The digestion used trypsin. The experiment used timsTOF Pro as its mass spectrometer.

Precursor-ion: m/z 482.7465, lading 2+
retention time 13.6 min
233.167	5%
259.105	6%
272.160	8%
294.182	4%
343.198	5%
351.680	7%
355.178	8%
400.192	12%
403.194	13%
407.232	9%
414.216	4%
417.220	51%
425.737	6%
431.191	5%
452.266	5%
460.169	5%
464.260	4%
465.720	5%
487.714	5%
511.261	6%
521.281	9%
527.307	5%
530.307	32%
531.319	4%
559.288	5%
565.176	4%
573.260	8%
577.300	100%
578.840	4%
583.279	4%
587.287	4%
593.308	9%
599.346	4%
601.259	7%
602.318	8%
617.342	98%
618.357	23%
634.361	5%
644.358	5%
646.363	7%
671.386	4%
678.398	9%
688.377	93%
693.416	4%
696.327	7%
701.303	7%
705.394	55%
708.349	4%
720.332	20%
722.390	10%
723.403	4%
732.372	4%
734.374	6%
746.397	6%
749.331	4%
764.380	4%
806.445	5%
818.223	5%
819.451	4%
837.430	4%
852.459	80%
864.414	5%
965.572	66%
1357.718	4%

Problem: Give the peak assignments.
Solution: 417.220 y(4)+, 530.307 y(5)+, 617.342 y(6)+, 688.377 y(7)+, 400.192 y(4)-NH3+, 259.105 b(2)-H2O+, 587.287 b(6)-H2O+, 272.160 internal ASI

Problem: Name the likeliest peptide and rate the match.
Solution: EFASIGANR - 0.98

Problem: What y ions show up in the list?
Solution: y4, y5, y6 and y7.

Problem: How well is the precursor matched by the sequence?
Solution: We calculate m/z 482.7460, so the error is +1.1 ppm.

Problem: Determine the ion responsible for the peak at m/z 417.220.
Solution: The signal at m/z 417.220 corresponds to y(4)+, namely the last 4 residues (GANR), charge 1+.

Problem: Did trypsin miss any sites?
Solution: No, none.